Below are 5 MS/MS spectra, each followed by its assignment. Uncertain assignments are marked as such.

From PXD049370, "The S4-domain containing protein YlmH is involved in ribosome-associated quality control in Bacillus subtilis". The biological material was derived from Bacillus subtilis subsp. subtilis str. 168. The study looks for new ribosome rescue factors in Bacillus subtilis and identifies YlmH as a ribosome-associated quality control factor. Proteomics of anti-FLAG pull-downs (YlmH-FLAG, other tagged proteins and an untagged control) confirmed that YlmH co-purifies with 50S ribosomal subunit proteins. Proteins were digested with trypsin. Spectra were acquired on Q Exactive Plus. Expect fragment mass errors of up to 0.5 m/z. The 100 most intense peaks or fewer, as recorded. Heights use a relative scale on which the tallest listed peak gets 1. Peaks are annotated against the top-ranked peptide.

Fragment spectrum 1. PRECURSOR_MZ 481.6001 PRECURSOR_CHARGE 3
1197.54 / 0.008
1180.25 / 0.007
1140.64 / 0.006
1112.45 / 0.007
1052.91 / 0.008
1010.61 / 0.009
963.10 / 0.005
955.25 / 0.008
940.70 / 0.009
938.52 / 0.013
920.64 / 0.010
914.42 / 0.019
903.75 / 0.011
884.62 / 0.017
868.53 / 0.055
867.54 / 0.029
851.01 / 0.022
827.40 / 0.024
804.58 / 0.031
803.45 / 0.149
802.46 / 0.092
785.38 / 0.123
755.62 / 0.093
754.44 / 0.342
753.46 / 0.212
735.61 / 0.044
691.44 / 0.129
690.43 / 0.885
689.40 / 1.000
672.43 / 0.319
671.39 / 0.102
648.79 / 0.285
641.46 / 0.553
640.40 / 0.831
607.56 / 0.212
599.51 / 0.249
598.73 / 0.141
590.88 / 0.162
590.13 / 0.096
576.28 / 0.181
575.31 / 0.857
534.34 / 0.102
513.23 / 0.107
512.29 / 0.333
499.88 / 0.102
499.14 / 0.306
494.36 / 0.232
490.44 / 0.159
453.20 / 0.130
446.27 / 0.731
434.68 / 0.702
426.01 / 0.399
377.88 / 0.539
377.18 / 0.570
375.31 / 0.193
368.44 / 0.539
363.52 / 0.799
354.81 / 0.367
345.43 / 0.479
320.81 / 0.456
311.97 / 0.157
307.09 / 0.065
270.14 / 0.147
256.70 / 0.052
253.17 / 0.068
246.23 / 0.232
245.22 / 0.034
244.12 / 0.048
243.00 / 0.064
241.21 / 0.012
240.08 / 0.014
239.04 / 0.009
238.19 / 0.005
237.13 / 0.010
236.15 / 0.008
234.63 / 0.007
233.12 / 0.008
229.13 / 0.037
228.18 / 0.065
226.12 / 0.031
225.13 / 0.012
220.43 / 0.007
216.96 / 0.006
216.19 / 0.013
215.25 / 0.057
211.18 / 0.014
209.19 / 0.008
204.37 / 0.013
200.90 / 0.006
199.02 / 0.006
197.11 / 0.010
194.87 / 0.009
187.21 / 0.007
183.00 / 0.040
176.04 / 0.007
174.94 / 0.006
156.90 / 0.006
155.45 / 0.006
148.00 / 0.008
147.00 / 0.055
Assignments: 147.00 [y1 +K] | 246.23 [y2 +V] | 375.31 [y3 +E] | 446.27 [y4 +A] | 575.31 [y5 +E] | 345.43 [y6++ +N[+0.9840]] | 803.45 [y7 +L] | 270.14 [b2 +LR] | 512.29 [b4 +LE] | 256.70 [b4++] | 640.40 [b5 +Q] | 320.81 [b5++] | 753.46 [b6 +L] | 377.18 [b6++] | 868.53 [b7 +N[+0.9840]] | 434.68 [b7++] | 499.14 [b8++ +E] | 599.51 [b10++ +AE] | 648.79 [b11++ +V] | 228.18 [y2-H2O] | 785.38 [y7-H2O] | 253.17 [b2-NH3] | 494.36 [b4-H2O] | 368.44 [b6-H2O++] | 490.44 [b8-H2O++] | 513.23 [b4 M+1] | 576.28 [y5 M+1] | 804.58 [y7 M+1]
Matches: {"LRLEQLN[+0.9840]EAEVK": 0.55, "LRLEQ[+0.9840]LNEAEVK": 0.40}
Observed mass: 1441.778 Da

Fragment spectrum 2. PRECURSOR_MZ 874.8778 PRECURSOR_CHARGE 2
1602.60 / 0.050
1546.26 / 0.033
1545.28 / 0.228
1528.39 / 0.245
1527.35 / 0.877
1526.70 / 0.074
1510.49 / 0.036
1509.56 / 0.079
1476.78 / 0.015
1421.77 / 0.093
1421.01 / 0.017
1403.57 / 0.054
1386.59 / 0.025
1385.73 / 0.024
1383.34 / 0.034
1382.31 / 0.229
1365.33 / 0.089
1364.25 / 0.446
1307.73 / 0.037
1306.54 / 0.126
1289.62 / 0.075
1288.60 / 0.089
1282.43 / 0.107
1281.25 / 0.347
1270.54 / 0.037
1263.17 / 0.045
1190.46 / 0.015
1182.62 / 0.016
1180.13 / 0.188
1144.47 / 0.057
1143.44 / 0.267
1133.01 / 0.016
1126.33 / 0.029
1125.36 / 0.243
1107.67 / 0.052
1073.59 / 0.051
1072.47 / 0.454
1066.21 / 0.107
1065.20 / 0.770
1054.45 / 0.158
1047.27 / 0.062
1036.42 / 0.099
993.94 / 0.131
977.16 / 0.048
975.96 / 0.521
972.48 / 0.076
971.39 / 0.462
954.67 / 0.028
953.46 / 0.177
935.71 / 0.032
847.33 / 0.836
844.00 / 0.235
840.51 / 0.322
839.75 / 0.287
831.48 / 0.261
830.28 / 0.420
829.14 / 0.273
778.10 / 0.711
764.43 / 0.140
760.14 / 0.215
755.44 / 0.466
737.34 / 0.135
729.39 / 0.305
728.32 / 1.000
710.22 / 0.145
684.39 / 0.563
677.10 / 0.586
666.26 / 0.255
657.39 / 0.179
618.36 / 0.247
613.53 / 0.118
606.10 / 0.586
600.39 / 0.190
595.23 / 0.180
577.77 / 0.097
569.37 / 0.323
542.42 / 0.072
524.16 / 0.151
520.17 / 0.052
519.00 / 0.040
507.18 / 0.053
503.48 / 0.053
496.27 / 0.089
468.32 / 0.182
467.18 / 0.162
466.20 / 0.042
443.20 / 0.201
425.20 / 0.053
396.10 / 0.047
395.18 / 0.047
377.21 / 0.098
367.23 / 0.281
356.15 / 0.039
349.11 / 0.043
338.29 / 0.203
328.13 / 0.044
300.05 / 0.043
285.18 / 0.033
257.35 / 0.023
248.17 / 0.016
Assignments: 367.23 [y3 +YGK] | 468.32 [y4 +T] | 569.37 [y5 +T] | 684.39 [y6 +D] | 755.44 [y7 +A] | 971.39 [y9 +SE] | 1072.47 [y10 +T] | 1143.44 [y11 +A] | 1306.54 [y12 +Y] | 1421.77 [y13 +D] | 328.13 [b3 +[+27.9949]-ADI] | 443.20 [b4 +D] | 606.10 [b5 +Y] | 677.10 [b6 +A] | 778.10 [b7 +T] | 1065.20 [b10 +SEA] | 1281.25 [b12 +DT] | 1382.31 [b13 +T] | 1602.60 [b15 +YG] | 349.11 [y3-H2O] | 666.26 [y6-H2O] | 737.34 [y7-H2O] | 1054.45 [y10-H2O] | 1125.36 [y11-H2O] | 1288.60 [y12-H2O] | 1403.57 [y13-H2O] | 425.20 [b4-H2O] | 760.14 [b7-H2O] | 847.33 [b8-H2O] | 1047.27 [b10-H2O] | 300.05 [a3] | 972.48 [y9 M+1] | 1066.21 [b10 M+1] | 1073.59 [y10 M+1] | 1126.33 [y11-H2O M+1] | 1144.47 [y11 M+1] | 1282.43 [b12 M+1] | 1307.73 [y12 M+1] | 1383.34 [b13 M+1]
Matches: {"[+27.9949]-ADIDYATSEADTTYGK": 0.90}
Chemical formula: C74H109N17O32; Calculated monoisotopic mass: 1747.7425 Da; Precursor error: -0.8 ppm; Observed mass: 1747.741 Da

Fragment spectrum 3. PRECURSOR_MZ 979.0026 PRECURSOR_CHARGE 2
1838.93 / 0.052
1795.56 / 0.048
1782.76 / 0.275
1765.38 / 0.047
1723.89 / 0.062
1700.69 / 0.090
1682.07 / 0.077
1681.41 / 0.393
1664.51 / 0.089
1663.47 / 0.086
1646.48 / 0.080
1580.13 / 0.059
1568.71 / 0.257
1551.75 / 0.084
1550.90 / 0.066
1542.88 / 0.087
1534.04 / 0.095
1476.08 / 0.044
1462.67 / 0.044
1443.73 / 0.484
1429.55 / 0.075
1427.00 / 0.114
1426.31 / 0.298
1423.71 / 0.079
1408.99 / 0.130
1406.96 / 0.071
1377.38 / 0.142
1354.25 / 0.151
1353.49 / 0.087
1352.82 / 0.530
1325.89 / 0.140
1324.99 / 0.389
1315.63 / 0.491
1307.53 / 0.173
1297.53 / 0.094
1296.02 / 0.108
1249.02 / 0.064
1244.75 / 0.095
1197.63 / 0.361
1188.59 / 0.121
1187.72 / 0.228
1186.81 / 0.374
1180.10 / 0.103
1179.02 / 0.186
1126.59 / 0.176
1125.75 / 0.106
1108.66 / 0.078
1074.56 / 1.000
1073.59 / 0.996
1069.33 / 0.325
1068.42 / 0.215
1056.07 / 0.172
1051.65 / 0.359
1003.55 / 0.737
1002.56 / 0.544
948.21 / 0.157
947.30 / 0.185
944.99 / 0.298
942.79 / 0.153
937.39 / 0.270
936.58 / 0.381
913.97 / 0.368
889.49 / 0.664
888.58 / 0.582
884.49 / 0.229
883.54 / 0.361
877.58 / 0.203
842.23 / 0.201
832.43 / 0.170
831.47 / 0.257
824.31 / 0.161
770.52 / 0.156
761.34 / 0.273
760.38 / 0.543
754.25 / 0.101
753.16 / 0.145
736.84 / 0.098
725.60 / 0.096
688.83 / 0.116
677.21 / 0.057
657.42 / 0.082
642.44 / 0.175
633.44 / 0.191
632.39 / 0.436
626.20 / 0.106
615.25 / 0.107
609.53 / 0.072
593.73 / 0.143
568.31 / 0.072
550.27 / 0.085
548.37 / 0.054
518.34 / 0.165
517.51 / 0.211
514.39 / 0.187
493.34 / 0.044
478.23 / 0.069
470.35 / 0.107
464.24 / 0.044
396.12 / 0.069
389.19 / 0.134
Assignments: 389.19 [y3 +ITR] | 632.39 [y5 +DQ] | 760.38 [y6 +Q] | 831.47 [y7 +A] | 888.58 [y8 +G] | 1003.55 [y9 +N[+0.9840]] | 1074.56 [y10 +A] | 1315.63 [y12 +QI] | 1443.73 [y13 +Q] | 1542.88 [y14 +V] | 514.39 [b5] | 642.44 [b6 +Q] | 770.52 [b7 +Q] | 883.54 [b8 +I] | 1126.59 [b11 +AN[+0.9840]G] | 1197.63 [b12 +A] | 1568.71 [b15 +QDQ] | 1782.76 [b17 +IT] | 615.25 [y5-NH3] | 493.34 [y9-H2O++] | 936.58 [b9-H2O] | 1051.65 [b10-H2O] | 1108.66 [b11-H2O] | 1423.71 [b14-NH3] | 1550.90 [b15-H2O] | 1551.75 [b15-NH3] | 633.44 [y5 M+1] | 761.34 [y6 M+1] | 832.43 [y7 M+1] | 884.49 [b8 M+1] | 937.39 [b9-H2O M+1]
Matches: {"ITEAVQQIAN[+0.9840]GAQDQITR": 0.85}
Chemical formula: C81H137N25O31; Calculated monoisotopic mass: 1955.9912 Da; Precursor error: -0.3 ppm; Observed mass: 1955.991 Da

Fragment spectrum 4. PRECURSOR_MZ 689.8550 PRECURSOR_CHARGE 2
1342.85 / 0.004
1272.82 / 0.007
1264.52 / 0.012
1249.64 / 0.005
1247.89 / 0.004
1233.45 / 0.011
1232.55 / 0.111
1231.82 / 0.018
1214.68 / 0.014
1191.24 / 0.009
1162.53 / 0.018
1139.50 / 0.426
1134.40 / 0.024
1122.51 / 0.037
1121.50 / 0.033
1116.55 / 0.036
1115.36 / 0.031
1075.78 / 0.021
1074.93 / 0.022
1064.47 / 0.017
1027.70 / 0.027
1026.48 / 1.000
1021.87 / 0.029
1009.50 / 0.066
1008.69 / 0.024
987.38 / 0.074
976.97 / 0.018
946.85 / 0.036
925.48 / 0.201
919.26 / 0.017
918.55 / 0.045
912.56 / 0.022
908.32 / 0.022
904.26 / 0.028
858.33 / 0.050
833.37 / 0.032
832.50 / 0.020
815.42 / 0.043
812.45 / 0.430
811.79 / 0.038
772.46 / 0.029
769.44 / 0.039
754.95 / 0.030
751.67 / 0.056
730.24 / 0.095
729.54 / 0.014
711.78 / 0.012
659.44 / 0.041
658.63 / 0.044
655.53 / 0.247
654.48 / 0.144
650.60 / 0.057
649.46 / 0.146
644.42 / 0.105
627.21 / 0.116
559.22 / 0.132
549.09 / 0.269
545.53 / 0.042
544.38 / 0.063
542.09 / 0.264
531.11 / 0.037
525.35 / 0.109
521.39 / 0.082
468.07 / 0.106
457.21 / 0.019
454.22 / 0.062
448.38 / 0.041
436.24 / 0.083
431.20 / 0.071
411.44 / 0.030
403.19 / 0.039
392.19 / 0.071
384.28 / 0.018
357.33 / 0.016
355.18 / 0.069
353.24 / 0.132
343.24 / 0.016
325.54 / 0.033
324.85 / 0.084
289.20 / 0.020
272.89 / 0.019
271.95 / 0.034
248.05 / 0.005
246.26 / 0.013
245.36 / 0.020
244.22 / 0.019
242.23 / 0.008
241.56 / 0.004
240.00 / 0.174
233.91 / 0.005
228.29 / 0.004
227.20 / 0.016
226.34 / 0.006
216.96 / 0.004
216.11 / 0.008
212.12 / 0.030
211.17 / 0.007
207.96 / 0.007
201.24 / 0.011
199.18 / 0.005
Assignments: 392.19 [y3 +NMK] | 521.39 [y4 +E] | 649.46 [y5 +Q] | 812.45 [y6 +Y] | 925.48 [y7 +L] | 1026.48 [y8 +T] | 1139.50 [y9 +I] | 240.00 [b2 +[+26.0157]-NV] | 353.24 [b3 +I] | 454.22 [b4 +T] | 730.24 [b6 +LY] | 858.33 [b7 +Q] | 987.38 [b8 +E] | 1232.55 [b10 +NM] | 908.32 [y7-NH3] | 1009.50 [y8-NH3] | 1121.50 [y9-H2O] | 1122.51 [y9-NH3] | 436.24 [b4-H2O] | 212.12 [a2] | 650.60 [y5 M+1] | 1233.45 [b10 M+1]
Matches: {"[+26.0157]-NVITLYQENMK": 0.85}
Calculated monoisotopic mass: 1377.6962 Da; Precursor error: -0.6 ppm; Observed mass: 1377.695 Da

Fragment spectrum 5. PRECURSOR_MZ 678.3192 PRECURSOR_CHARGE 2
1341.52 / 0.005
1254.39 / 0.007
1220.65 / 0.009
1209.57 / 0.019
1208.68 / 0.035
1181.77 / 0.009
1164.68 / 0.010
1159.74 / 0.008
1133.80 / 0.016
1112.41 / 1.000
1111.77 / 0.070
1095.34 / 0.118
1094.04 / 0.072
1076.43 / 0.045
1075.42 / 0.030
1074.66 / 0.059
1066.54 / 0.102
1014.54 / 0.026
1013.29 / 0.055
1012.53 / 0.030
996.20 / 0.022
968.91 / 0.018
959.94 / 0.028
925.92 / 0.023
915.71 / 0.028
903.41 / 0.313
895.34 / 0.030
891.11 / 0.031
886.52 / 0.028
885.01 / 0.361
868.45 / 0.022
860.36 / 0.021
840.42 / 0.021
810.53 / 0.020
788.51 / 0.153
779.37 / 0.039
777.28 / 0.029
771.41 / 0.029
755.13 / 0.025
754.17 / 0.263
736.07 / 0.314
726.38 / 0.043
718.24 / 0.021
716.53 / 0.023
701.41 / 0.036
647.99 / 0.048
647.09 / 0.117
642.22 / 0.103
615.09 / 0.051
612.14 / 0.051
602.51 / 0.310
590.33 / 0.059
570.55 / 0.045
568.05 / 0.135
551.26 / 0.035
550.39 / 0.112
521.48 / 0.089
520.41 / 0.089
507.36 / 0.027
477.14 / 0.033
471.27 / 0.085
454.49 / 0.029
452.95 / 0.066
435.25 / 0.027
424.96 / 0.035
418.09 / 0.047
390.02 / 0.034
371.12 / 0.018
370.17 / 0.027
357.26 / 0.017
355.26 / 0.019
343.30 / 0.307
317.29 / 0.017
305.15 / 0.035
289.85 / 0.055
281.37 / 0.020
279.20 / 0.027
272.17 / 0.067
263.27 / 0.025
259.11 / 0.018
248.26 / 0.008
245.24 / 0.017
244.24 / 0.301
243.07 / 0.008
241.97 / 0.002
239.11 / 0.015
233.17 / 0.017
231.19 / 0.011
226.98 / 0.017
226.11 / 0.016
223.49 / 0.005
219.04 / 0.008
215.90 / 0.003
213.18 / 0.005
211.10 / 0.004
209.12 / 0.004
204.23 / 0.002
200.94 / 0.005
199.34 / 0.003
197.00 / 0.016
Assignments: 244.24 [y2 +PK] | 343.30 [y3 +V] | 471.27 [y4 +Q] | 602.51 [y5 +M] | 701.41 [y6 +V] | 788.51 [y7 +S] | 903.41 [y8 +D] | 1066.54 [y9 +Y] | 568.05 [b4] | 754.17 [b6 +SV] | 885.01 [b7 +M] | 1013.29 [b8 +Q] | 1112.41 [b9 +V] | 771.41 [y7-NH3] | 886.52 [y8-NH3] | 272.17 [b2-H2O] | 435.25 [b3-H2O] | 550.39 [b4-H2O] | 996.20 [b8-NH3] | 1095.34 [b9-NH3] | 755.13 [b6 M+1]
Matches: {"[+27.9949]-FNYDSVMQVPK": 0.85}
Chemical formula: C61H90N14O19S; Calculated monoisotopic mass: 1354.6227 Da; Precursor error: +0.8 ppm; Observed mass: 1354.624 Da